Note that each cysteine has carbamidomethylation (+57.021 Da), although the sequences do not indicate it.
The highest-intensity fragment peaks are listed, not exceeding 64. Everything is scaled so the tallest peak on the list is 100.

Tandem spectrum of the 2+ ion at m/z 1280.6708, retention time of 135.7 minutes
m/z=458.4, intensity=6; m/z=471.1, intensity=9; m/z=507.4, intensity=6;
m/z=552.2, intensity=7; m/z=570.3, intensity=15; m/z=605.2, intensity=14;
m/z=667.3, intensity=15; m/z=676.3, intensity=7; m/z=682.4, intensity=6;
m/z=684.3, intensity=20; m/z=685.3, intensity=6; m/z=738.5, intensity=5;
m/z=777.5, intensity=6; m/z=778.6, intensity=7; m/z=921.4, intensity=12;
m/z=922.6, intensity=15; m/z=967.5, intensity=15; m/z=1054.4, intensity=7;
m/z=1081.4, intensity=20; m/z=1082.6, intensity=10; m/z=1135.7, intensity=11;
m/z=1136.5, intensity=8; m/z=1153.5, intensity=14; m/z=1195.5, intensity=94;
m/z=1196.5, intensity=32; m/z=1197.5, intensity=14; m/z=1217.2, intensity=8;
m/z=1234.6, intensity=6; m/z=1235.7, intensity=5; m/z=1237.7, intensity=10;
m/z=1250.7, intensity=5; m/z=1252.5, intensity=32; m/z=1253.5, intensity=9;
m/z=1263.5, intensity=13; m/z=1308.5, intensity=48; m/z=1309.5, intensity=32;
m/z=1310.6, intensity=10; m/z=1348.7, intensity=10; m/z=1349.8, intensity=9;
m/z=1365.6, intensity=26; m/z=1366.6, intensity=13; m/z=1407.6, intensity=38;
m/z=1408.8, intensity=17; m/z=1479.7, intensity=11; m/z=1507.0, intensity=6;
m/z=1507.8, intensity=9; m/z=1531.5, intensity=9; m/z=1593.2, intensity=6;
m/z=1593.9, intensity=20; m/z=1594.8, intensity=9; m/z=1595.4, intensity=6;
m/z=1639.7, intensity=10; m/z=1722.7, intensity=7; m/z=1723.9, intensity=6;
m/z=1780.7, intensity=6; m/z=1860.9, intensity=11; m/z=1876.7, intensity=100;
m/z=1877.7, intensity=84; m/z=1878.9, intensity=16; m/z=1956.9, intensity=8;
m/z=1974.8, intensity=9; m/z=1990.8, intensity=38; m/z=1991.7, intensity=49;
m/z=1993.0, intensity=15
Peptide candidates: {"AASQLVNPGESVVINCGSTAFLLGR": 0.99}
Molecular formula: C110H182N32O36S | Calculated mass: 2559.3115 Da | Precursor mass error: +6.1 ppm | Share of listed intensity explained: 79% | Protein's organism: Escherichia coli | Neutral mass: 2559.327 Da
Assigned peaks: 458.4 = y4, 605.2 = y5, 676.3 = y6, 777.5 = y7, 921.4 = y9, 1081.4 = y10, 1195.5 = y11, 1308.5 = y12, 1407.6 = y13, 1593.9 = y15, 1722.7 = y16, 1876.7 = y18, 1990.8 = y19, 471.1 = b5, 570.3 = b6, 684.3 = b7, 967.5 = b10, 1054.4 = b11, 1153.5 = b12, 1252.5 = b13, 1365.6 = b14, 1479.7 = b15, 1639.7 = b16, 552.2 = b6-H2O, 667.3 = b7-NH3, 1234.6 = b13-H2O, 1348.7 = b14-NH3, 685.3 = b7 isotope, 1196.5 = y11 isotope, 1235.7 = b13-H2O isotope, 1253.5 = b13 isotope, 1309.5 = y12 isotope, 1349.8 = b14-NH3 isotope, 1366.6 = b14 isotope, 1408.8 = y13 isotope, 1594.8 = y15 isotope, 1723.9 = y16 isotope, 1877.7 = y18 isotope, 1991.7 = y19 isotope

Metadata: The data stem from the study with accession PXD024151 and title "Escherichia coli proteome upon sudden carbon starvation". Species: Escherichia coli. Recorded for this sample: material: cells. Proteins were digested with trypsin. Peptides were fragmented with CID and the spectra were recorded on LTQ Orbitrap Elite. Fragment m/z values are accurate only to about 0.5.